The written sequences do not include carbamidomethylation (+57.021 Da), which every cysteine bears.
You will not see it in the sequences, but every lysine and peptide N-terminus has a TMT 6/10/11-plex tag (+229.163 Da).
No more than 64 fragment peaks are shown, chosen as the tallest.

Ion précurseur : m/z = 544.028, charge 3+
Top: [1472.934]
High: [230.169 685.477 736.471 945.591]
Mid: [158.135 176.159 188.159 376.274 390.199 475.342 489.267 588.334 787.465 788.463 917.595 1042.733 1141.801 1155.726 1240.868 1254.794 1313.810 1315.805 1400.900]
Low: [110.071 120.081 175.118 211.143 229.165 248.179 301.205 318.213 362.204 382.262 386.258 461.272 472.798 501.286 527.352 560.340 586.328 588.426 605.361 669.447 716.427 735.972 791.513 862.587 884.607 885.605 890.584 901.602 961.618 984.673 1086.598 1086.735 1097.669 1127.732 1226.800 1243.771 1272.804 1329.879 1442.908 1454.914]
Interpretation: CVVKPLVK, probability 99%
Theoretical neutral mass: 1629.0620 Da; Explained intensity: 44%; Bond coverage: 7 of 7; Protein: C2 domain-containing protein (NEMVEDRAFT_v1g50268, A7SHC0); Taxon: Nematostella vectensis; Observed mass: 1629.062 Da
Peak labels: 376.274 -> y1; 475.342 -> y2; 588.426 -> y3; 685.477 -> y4; 1042.733 -> y5; 1141.801 -> y6; 1240.868 -> y7; 390.199 -> b1; 489.267 -> b2; 588.334 -> b3; 945.591 -> b4; 1155.726 -> b6; 1254.794 -> b7; 362.204 -> a1; 461.272 -> a2; 560.340 -> a3; 917.595 -> a4; 1127.732 -> a6; 1226.800 -> a7; 230.169 -> whole tag

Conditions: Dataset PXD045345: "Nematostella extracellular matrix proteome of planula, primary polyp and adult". The sample originates from Nematostella vectensis. The sample: material: decellularized mesoglea (extracellular matrix). The protein sample was treated with trypsin for digestion. Spectrometer: Q Exactive.